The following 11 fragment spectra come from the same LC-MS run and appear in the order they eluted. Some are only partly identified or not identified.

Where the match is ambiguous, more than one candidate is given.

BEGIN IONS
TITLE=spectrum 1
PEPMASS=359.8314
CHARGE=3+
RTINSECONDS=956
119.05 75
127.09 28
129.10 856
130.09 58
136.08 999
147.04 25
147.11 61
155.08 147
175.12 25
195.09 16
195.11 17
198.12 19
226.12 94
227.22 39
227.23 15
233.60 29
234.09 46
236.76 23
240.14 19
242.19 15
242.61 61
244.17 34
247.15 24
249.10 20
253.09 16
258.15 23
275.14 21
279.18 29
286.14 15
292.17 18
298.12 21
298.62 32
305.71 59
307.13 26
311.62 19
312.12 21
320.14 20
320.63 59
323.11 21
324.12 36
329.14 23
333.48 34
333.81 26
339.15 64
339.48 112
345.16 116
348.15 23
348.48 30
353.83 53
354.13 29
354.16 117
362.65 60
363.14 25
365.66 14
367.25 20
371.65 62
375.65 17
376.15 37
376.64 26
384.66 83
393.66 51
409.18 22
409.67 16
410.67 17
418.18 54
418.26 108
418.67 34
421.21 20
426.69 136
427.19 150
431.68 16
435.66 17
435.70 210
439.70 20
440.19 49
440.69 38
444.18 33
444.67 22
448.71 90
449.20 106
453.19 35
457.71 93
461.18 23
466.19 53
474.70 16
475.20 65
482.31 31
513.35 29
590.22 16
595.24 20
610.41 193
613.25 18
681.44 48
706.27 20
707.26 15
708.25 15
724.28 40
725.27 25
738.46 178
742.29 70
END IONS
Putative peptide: YKEETIEK plus a calcium ion in place of two protons (+37.947 Da), site not determined, probability 90%
Taxon: Danio rerio
Peak assignments: 147.11 [y1], 427.19 [y3], 329.14 [y5++], 393.66 [y6++], 457.71 [y7++], 292.17 [b2], 421.21 [b3], 466.19 [b7++], 129.10 [y1-H2O], 130.09 [y1-NH3], 409.18 [y3-H2O], 320.14 [y5-H2O++], 320.63 [y5-NH3++], 384.66 [y6-H2O++], 448.71 [y7-H2O++], 449.20 [y7-NH3++], 275.14 [b2-NH3], 353.83 [p-H2O+++], 354.16 [p-NH3+++], 136.08 [Y immonium]

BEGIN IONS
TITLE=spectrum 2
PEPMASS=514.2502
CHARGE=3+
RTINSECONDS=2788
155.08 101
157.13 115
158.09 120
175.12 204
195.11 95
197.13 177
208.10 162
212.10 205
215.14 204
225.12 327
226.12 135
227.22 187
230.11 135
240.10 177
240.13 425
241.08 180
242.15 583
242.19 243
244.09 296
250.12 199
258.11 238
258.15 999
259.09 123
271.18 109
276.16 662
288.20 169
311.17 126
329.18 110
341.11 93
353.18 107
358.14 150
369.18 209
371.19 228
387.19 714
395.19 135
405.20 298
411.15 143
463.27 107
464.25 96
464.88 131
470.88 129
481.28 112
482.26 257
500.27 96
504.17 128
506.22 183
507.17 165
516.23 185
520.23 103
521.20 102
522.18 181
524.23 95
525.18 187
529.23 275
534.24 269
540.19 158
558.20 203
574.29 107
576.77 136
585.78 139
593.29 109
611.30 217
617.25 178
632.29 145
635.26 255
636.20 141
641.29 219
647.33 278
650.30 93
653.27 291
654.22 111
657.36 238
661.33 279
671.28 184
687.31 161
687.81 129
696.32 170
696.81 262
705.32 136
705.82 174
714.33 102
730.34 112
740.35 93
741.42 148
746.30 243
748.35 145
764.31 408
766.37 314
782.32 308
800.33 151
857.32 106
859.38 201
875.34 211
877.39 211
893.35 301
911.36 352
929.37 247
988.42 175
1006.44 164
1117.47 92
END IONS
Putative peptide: LQELKEELEEEK and an aluminium ion in place of three protons (+23.958 Da), position not fixed by the fragments, probability 90%
Taxon: Danio rerio
Peak assignments: 276.16 [y2], 405.20 [y3], 534.24 [y4], 647.33 [y5], 800.33 [y6], 929.37 [y7], 529.23 [y8++], 585.78 [y9++], 650.30 [y10++], 714.33 [y11++], 242.15 [b2], 371.19 [b3], 741.42 [b6], 258.15 [y2-H2O], 387.19 [y3-H2O], 516.23 [y4-H2O], 782.32 [y6-H2O], 911.36 [y7-H2O], 520.23 [y8-H2O++], 576.77 [y9-H2O++], 641.29 [y10-H2O++], 705.32 [y11-H2O++], 705.82 [y11-NH3++], 225.12 [b2-NH3], 353.18 [b3-H2O], 877.39 [b7-NH3], 411.15 [internal KEE[+23.9581]], 500.27 [internal ELKE], 524.23 [internal LKEE[+23.9581]], 525.18 [internal EE[+23.9581]LE]

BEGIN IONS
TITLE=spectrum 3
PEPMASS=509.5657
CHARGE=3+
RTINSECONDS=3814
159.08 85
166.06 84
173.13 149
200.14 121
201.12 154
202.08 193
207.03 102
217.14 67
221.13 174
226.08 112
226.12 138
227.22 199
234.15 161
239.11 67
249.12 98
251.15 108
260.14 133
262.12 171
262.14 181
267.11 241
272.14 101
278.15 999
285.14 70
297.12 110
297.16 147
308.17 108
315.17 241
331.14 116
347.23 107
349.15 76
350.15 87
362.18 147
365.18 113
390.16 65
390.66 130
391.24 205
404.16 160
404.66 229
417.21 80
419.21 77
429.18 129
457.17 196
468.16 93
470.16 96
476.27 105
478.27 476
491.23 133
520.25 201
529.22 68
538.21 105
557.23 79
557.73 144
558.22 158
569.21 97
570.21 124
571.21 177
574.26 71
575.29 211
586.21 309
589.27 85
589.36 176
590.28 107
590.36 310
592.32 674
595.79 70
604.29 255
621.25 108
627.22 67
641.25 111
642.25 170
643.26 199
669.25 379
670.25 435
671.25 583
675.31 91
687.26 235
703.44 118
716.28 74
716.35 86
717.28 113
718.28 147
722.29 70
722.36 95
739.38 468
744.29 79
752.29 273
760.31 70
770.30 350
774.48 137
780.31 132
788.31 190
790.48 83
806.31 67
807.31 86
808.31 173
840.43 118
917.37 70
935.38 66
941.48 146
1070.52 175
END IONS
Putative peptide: C[+45.9877]GIHETTFNSIMK, probability 90%
Peak assignments: 278.15 [y2], 391.24 [y3], 478.27 [y4], 592.32 [y5], 739.38 [y6], 840.43 [y7], 941.48 [y8], 1070.52 [y9], 604.29 [y10++], 207.03 [b2], 457.17 [b4], 586.21 [b5], 687.26 [b6], 788.31 [b7], 935.38 [b8], 260.14 [y2-H2O], 575.29 [y5-NH3], 722.36 [y6-NH3], 595.79 [y10-NH3++], 669.25 [b6-H2O], 770.30 [b7-H2O], 917.37 [b8-H2O], 429.18 [a4], 760.31 [a7], 297.16 [internal NSI-H2O], 308.17 [internal GIH], 315.17 [internal NSI], 331.14 [internal FNS-H2O], 349.15 [internal FNS]

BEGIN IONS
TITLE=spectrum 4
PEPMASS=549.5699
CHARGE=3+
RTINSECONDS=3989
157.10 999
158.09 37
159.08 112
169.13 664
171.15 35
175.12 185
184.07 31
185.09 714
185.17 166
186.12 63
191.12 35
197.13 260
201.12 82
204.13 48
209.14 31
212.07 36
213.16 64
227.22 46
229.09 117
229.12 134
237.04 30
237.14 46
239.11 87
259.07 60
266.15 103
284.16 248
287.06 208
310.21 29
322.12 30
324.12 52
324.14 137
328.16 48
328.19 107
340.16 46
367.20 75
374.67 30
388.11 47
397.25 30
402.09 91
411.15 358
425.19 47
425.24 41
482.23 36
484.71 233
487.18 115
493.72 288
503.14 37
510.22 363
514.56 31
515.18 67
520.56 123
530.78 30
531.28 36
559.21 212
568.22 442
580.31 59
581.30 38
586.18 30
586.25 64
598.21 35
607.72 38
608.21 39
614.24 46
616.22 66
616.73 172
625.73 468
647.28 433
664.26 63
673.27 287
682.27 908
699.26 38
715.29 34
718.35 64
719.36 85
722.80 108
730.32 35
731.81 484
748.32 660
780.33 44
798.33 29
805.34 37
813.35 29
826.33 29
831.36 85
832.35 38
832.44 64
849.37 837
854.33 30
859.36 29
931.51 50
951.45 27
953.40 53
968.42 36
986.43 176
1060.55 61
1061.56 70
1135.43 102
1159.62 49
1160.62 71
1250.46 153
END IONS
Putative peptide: SPVLDC[+45.9877]HTTHVSC[+45.9877]R, probability 90%
Taxon: Danio rerio
Peak assignments: 175.12 [y1], 324.12 [y2], 411.15 [y3], 510.22 [y4], 647.28 [y5], 324.14 [y5++], 748.32 [y6], 374.67 [y6++], 849.37 [y7], 425.19 [y7++], 986.43 [y8], 493.72 [y8++], 1135.43 [y9], 568.22 [y9++], 1250.46 [y10], 625.73 [y10++], 682.27 [y11++], 731.81 [y12++], 780.33 [y13++], 520.56 [y13+++], 185.09 [b2], 284.16 [b3], 397.25 [b4], 798.33 [b7], 158.09 [y1-NH3], 730.32 [y6-H2O], 831.36 [y7-H2O], 832.35 [y7-NH3], 968.42 [y8-H2O], 484.71 [y8-H2O++], 559.21 [y9-H2O++], 616.73 [y10-H2O++], 673.27 [y11-H2O++], 722.80 [y12-H2O++], 266.15 [b3-H2O], 157.10 [a2], 169.13 [internal PV-CO], 185.17 [internal VL-CO], 197.13 [internal PV], 201.12 [internal LD-CO], 209.14 [internal HV-CO], 213.16 [internal VL], 229.12 [internal LD], 237.04 [internal SC[+45.9877]], 237.14 [internal HV], 239.11 [internal HT], 259.07 [internal C[+45.9877]H-CO], 287.06 [internal C[+45.9877]H], 310.21 [internal PVL], 328.19 [internal VLD], 340.16 [internal HTT], 388.11 [internal C[+45.9877]HT], 402.09 [internal DC[+45.9877]H], 425.24 [internal PVLD], 503.14 [internal DC[+45.9877]HT], 515.18 [internal LDC[+45.9877]H]

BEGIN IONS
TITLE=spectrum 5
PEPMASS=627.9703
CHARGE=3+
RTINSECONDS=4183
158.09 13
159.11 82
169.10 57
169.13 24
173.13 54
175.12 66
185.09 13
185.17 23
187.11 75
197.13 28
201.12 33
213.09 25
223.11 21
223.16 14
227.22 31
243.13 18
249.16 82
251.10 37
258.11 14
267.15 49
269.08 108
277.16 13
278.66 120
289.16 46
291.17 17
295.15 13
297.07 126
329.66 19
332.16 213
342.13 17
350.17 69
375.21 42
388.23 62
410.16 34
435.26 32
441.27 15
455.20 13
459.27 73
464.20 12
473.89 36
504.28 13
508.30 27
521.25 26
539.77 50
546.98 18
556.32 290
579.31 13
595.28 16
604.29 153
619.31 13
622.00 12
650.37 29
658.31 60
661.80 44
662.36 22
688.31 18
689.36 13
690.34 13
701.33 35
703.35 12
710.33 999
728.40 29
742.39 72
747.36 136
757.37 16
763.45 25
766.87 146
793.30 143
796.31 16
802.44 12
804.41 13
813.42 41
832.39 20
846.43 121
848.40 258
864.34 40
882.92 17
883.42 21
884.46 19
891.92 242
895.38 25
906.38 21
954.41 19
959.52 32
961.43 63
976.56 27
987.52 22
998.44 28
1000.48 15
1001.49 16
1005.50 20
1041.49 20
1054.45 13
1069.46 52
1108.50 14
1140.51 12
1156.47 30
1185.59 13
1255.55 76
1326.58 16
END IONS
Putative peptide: VSYIPDETAAADAPAVGGR, carrying a sodium ion in place of a proton (+21.982 Da) at an undetermined site, probability 90%
Taxon: Danio rerio
Peak assignments: 175.12 [y1], 289.16 [y3], 388.23 [y4], 459.27 [y5], 556.32 [y6], 278.66 [y6++], 742.39 [y8], 813.42 [y9], 884.46 [y10], 1185.59 [y13], 661.80 [y14++], 710.33 [y15++], 766.87 [y16++], 848.40 [y17++], 891.92 [y18++], 187.11 [b2], 350.17 [b3], 998.44 [b9], 1255.55 [b12], 1326.58 [b13], 158.09 [y1-NH3], 701.33 [y15-H2O++], 882.92 [y18-H2O++], 169.10 [b2-H2O], 332.16 [b3-H2O], 159.11 [a2], 223.11 [internal SY-CO], 249.16 [internal YI-CO], 251.10 [internal SY], 258.11 [internal AAD], 277.16 [internal YI], 883.42 [y18-H2O++ isotope]

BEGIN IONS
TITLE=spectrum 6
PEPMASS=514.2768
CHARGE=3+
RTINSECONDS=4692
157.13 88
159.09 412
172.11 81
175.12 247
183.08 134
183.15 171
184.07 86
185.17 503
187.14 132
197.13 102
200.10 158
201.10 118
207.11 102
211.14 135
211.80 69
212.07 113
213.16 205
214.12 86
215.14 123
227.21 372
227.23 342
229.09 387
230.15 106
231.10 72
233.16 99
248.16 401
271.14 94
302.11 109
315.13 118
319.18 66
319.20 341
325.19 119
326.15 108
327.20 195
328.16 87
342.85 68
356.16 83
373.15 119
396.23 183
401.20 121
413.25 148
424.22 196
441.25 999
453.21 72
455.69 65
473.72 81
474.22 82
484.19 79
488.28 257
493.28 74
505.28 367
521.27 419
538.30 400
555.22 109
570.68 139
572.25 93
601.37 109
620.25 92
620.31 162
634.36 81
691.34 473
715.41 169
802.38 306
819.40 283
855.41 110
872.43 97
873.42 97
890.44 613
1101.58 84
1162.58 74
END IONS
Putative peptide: LVNNPLAQADWATK, probability 99%
Share of listed intensity explained: 69% | Taxon: Danio rerio | Peptide ends: one end was not made by the enzyme | Order not fixed by the main ion series: L1-V2, T13-K14
Peak assignments: 248.16 [y2], 319.20 [y3], 505.28 [y4], 620.31 [y5], 691.34 [y6], 819.40 [y7], 890.44 [y8], 213.16 [b2], 327.20 [b3], 441.25 [b4], 538.30 [b5], 230.15 [y2-H2O], 802.38 [y7-NH3], 401.20 [y7-H2O++], 872.43 [y8-H2O], 873.42 [y8-NH3], 424.22 [b4-NH3], 521.27 [b5-NH3], 634.36 [b6-NH3], 185.17 [a2], 413.25 [a4], 172.11 [internal AQ-CO], 183.15 [internal PL-CO], 200.10 [internal AQ], 201.10 [internal NN-CO], 211.14 [internal PL], 214.12 [internal VN], 229.09 [internal NN], 271.14 [internal AQA], 302.11 [internal DW], 315.13 [internal QAD], 325.19 [internal NPL], 326.15 [internal NNP], 328.16 [internal VNN], 373.15 [internal ADW], 396.23 [internal NPLA], 159.09 [W immonium]

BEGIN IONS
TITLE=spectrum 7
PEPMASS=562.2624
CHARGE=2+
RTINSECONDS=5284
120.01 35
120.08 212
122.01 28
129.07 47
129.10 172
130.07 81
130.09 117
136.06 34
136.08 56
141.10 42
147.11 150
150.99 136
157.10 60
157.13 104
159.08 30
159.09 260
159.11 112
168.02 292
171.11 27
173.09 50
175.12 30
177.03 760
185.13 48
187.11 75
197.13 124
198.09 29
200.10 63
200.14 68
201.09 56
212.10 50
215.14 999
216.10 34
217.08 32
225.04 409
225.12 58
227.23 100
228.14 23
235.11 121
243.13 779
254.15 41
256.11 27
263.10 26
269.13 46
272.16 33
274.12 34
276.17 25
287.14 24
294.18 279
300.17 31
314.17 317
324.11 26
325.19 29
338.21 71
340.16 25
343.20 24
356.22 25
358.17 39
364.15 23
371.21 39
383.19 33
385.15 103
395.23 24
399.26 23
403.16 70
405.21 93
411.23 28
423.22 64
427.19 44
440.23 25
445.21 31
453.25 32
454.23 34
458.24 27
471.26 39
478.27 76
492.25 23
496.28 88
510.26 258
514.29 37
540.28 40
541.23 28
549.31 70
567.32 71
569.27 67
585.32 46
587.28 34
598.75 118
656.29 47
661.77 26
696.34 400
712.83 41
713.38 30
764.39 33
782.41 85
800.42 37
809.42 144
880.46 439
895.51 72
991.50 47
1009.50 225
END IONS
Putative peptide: EILGTAQSVGC[+45.9877], probability 90%
Taxon: Danio rerio
Peak assignments: 168.02 [y1], 225.04 [y2], 324.11 [y3], 243.13 [b2], 356.22 [b3], 514.29 [b5], 585.32 [b6], 713.38 [b7], 800.42 [b8], 225.12 [b2-H2O], 338.21 [b3-H2O], 395.23 [b4-H2O], 496.28 [b5-H2O], 567.32 [b6-H2O], 782.41 [b8-H2O], 215.14 [a2], 254.15 [internal LGT-H2O], 269.13 [internal AQS-H2O], 272.16 [internal LGT], 287.14 [internal AQS], 343.20 [internal LGTA], 358.17 [internal GTAQ]

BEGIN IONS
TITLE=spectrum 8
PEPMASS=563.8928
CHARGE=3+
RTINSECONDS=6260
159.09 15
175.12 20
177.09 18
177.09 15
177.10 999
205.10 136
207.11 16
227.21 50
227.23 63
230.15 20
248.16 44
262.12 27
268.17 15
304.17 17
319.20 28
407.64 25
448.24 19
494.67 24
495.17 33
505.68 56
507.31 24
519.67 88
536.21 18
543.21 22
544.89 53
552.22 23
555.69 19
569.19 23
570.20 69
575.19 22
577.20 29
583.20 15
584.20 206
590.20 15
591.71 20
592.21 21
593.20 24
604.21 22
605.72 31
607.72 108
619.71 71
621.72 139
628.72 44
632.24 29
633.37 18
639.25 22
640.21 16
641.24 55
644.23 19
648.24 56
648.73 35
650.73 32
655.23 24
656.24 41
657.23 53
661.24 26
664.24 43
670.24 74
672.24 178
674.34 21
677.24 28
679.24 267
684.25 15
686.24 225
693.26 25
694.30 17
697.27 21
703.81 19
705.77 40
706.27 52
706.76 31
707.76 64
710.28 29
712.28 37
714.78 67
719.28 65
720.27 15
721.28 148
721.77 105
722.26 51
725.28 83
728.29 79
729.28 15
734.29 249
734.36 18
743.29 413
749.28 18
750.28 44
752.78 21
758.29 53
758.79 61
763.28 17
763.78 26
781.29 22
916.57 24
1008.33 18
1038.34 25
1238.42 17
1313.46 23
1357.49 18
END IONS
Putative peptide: GFGFVC[+45.9877]FSSPEEATK + a calcium ion in place of two protons (+37.947 Da) (site open), probability 40%
Peak assignments: 248.16 [y2], 319.20 [y3], 448.24 [y4], 591.71 [y10++], 641.24 [y11++], 714.78 [y12++], 743.29 [y13++], 544.89 [y14+++], 205.10 [b2], 262.12 [b3], 230.15 [y2-H2O], 583.20 [y10-NH3++], 632.24 [y11-H2O++], 705.77 [y12-H2O++], 706.27 [y12-NH3++], 734.29 [y13-H2O++], 177.10 [a2], 304.17 [internal GFV], 543.21 [internal FVC[+45.9877]F], 592.21 [y10++ isotope]

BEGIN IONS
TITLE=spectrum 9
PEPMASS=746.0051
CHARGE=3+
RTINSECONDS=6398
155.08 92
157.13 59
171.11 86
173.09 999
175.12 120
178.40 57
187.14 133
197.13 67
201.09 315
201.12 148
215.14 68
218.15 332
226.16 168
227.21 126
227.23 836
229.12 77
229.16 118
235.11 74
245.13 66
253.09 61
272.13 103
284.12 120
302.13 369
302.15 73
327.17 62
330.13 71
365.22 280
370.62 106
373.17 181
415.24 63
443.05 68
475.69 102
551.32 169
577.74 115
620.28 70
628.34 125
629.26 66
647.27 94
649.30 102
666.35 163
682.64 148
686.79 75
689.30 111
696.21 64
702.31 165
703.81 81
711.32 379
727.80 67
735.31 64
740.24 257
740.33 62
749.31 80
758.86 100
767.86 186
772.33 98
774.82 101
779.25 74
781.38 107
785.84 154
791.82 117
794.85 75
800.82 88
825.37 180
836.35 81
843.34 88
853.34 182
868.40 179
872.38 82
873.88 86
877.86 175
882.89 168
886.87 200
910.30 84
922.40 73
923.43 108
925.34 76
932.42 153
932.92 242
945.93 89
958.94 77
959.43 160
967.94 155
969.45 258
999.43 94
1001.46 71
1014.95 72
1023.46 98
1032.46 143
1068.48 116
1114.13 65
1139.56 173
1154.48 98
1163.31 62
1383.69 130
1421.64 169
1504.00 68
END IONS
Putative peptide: TAEAVDDIPFGITSDDSVFAK and a calcium ion in place of two protons (+37.947 Da), position not fixed by the fragments, probability 90%
Taxon: Danio rerio
Peak assignments: 218.15 [y2], 365.22 [y3], 551.32 [y5], 666.35 [y6], 781.38 [y7], 868.40 [y8], 969.45 [y9], 1139.56 [y11], 1383.69 [y13], 825.37 [y15++], 882.89 [y16++], 932.42 [y17++], 967.94 [y18++], 1032.46 [y19++], 173.09 [b2], 302.13 [b3], 373.17 [b4], 740.24 [b7], 853.34 [b8], 1154.48 [b11], 201.12 [y2-NH3], 873.88 [y16-H2O++], 923.43 [y17-H2O++], 958.94 [y18-H2O++], 959.43 [y18-NH3++], 1023.46 [y19-H2O++], 155.08 [b2-H2O], 284.12 [b3-H2O], 740.33 [p-NH3+++], 171.11 [internal AV], 187.14 [internal IT-CO], 197.13 [internal IT-H2O], 201.09 [internal AE], 215.14 [internal IT], 245.13 [internal PF], 272.13 [internal AEA], 415.24 [internal IPFG], 932.92 [y17++ isotope]

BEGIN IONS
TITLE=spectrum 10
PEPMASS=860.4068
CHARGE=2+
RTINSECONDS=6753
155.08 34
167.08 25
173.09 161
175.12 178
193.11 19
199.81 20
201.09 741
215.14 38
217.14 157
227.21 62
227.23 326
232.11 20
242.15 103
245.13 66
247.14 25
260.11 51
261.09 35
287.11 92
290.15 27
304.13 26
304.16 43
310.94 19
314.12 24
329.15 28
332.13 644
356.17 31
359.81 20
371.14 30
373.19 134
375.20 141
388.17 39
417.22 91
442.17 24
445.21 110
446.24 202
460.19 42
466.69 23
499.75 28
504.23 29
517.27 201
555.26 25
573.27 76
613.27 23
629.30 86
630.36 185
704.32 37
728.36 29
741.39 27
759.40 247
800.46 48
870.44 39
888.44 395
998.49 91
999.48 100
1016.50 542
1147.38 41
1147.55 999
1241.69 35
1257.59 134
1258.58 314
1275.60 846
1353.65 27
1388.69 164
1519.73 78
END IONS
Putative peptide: AEMIQMQEELAAAER, probability 99%
Share of listed intensity explained: 87% | Taxon: Danio rerio | Peptide ends: one end was not made by the enzyme | Order not fixed by the main ion series: A1-E2
Peak assignments: 175.12 [y1], 304.16 [y2], 375.20 [y3], 446.24 [y4], 517.27 [y5], 630.36 [y6], 759.40 [y7], 888.44 [y8], 1016.50 [y9], 1147.55 [y10], 1275.60 [y11], 1388.69 [y12], 1519.73 [y13], 201.09 [b2], 332.13 [b3], 445.21 [b4], 573.27 [b5], 704.32 [b6], 741.39 [y7-H2O], 870.44 [y8-H2O], 998.49 [y9-H2O], 999.48 [y9-NH3], 499.75 [y9-H2O++], 1257.59 [y11-H2O], 1258.58 [y11-NH3], 629.30 [y11-H2O++], 314.12 [b3-H2O], 555.26 [b5-H2O], 173.09 [a2], 304.13 [a3], 417.22 [a4], 217.14 [internal MI-CO], 232.11 [internal QM-CO], 242.15 [internal IQ], 245.13 [internal MI], 260.11 [internal QM], 261.09 [internal EM], 373.19 [internal MIQ], 388.17 [internal QMQ], 504.23 [internal MIQM]

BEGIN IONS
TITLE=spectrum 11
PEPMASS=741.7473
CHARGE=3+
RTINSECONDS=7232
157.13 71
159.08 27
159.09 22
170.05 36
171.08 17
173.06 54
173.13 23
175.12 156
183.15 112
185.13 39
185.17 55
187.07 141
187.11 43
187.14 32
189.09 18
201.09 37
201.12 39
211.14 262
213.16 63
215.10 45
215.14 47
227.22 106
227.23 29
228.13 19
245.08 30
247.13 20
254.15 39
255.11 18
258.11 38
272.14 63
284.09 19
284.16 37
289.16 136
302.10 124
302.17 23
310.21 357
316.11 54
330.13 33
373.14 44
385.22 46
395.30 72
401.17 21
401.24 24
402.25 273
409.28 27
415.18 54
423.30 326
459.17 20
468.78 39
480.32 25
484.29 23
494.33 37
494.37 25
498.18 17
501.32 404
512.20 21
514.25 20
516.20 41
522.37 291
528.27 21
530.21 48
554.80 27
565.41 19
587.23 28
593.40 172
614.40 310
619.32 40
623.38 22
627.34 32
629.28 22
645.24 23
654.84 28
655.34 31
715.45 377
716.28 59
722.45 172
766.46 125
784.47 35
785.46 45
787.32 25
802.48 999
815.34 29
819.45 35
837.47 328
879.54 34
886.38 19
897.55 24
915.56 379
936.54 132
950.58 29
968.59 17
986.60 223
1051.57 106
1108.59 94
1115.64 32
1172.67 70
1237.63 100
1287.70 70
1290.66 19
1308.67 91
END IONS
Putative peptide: PLVIVAEDVDGEALSTLVLNR, probability 99%
Share of listed intensity explained: 87% | Taxon: Danio rerio | Order not fixed by the main ion series: P1-L2
Peak assignments: 175.12 [y1], 289.16 [y2], 402.25 [y3], 501.32 [y4], 614.40 [y5], 715.45 [y6], 802.48 [y7], 915.56 [y8], 986.60 [y9], 1115.64 [y10], 1172.67 [y11], 1287.70 [y12], 211.14 [b2], 310.21 [b3], 423.30 [b4], 522.37 [b5], 593.40 [b6], 722.45 [b7], 837.47 [b8], 936.54 [b9], 1051.57 [b10], 1108.59 [b11], 1237.63 [b12], 1308.67 [b13], 272.14 [y2-NH3], 385.22 [y3-NH3], 484.29 [y4-NH3], 784.47 [y7-H2O], 785.46 [y7-NH3], 897.55 [y8-H2O], 968.59 [y9-H2O], 1290.66 [b13-H2O], 183.15 [a2], 395.30 [a4], 494.37 [a5], 565.41 [a6], 157.13 [internal AL-CO], 159.08 [internal GE-CO], 171.08 [internal ST-H2O], 173.06 [internal DG], 173.13 [internal LS-CO], 185.13 [internal AL], 185.17 [internal LV-CO], 187.07 [internal GE], 187.11 [internal DV-CO], 187.14 [internal TL-CO], 189.09 [internal ST], 201.09 [internal AE], 201.12 [internal LS], 213.16 [internal LV], 215.10 [internal DV], 215.14 [internal TL], 228.13 [internal LN], 245.08 [internal ED], 258.11 [internal GEA], 284.09 [internal DGE-H2O], 284.16 [internal LST-H2O], 302.10 [internal DGE], 302.17 [internal LST], 316.11 [internal AED], 330.13 [internal DVD], 373.14 [internal DGEA], 401.17 [internal VDGE], 401.24 [internal STLV], 415.18 [internal VAED], 459.17 [internal EDVD]

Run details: Sample organism: Danio rerio. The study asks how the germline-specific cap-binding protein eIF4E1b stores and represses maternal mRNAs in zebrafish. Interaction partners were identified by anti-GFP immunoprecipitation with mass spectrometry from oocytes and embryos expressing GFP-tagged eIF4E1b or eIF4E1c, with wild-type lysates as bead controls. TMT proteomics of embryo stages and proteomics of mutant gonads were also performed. Proteolytic enzyme: trypsin. Ion dissociation was performed by HCD.